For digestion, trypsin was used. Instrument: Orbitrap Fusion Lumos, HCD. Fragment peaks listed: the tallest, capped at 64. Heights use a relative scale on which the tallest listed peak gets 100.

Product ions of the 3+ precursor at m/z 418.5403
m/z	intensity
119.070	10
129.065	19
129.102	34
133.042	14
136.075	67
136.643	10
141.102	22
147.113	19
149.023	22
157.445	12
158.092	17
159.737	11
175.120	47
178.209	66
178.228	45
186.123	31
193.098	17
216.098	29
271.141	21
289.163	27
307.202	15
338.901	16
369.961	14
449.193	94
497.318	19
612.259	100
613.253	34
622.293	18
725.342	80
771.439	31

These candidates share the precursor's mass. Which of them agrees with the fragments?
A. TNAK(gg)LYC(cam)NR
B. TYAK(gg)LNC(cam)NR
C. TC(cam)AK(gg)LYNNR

Candidate A: TNAK(gg)LYC(cam)NR.

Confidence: 99%
Annotation:
133.042 Imm-C(cam)
136.075 Imm-Y
158.092 y1-NH3
175.120 y1
216.098 b2
289.163 y2
449.193 y3
612.259 y4
725.342 y5